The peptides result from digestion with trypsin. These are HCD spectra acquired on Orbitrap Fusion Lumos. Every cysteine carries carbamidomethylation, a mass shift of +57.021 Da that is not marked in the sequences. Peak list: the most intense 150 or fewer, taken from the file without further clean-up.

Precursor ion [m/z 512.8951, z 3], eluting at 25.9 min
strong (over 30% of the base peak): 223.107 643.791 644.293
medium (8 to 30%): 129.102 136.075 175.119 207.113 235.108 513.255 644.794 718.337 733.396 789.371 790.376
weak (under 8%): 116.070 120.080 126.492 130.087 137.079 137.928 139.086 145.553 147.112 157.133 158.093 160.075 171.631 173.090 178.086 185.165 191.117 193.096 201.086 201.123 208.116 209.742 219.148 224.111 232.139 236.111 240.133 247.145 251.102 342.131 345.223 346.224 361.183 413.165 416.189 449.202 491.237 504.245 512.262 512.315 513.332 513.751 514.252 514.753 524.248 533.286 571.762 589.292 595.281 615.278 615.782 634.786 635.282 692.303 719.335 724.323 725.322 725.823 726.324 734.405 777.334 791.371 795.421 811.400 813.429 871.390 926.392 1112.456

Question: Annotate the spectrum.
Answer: 120.080 imm F, 136.075 imm Y, 137.079 imm Y+i, 158.093 y1-17, 173.090 internal EA-28, 175.119 y1, 201.086 internal EA, 223.107 a2, 224.111 a2+i, 251.102 b2, 361.183 y3, 416.189 internal GSDR, 524.248 y4, 571.762 y9^2, 595.281 y5, 615.278 y10^2, 615.782 y10^2+i, 634.786 y11-18^2, 635.282 y11-17^2, 643.791 y11^2, 644.293 y11^2+i, 644.794 y11^2+2i, 724.323 y6, 725.322 y12^2, 725.823 y12^2+i, 726.324 y12^2+2i, 871.390 y7

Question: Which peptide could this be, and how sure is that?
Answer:
1. SYGSDRFEAYGER (near certain)
Further peaks fit a co-eluting peptide: SFAEEDIGR (2+, m/z 512.24): 232.139 y2, 235.108 b2, 345.223 y3, 589.292 y5, 718.337 y6, 789.371 y7